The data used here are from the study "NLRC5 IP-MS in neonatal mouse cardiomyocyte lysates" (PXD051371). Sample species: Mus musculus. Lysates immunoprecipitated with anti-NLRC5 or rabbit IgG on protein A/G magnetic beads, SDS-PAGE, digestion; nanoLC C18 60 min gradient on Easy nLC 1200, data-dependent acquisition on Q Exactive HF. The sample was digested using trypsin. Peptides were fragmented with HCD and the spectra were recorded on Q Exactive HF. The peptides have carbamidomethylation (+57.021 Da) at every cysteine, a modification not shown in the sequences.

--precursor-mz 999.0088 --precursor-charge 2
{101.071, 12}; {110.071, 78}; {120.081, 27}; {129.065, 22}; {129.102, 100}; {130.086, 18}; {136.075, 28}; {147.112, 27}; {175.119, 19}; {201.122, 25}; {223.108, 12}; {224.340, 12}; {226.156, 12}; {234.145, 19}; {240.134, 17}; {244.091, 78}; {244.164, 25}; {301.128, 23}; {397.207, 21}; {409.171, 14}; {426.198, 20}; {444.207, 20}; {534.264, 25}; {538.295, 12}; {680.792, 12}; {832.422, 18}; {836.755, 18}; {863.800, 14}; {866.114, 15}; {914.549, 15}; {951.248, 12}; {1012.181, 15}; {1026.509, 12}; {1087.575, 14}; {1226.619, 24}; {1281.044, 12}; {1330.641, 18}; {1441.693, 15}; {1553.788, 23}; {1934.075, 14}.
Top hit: GADLSLVDSLGHNALHYSK
Assignment confidence: confident, 99%
Modifications: none
Calculated mass: 1996.0014 Da
Precursor error: +0.8 ppm
Intensity explained: 65%
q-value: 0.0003
Protein: Ankycorbin (Rai14, Q9EP71)
Measured neutral mass: 1996.003 Da
Residues whose order the peaks leave open: G1-A2, L4-S5, L6-D8, S9-L10, G11-H12, N13-L15
Peak annotations:
a2: 101.071
immonium H: 110.071
b2: 129.065
y1-H2O: 129.102
y1-NH3: 130.086
immonium Y: 136.075
y1: 147.112
int(LS): 201.122
y2: 234.145
b3: 244.091
int(HY): 301.128
y3: 397.207
b5-H2O: 426.198
b5: 444.207
y4: 534.264
y7: 832.422
y9: 1026.509
y11: 1226.619
y14: 1553.788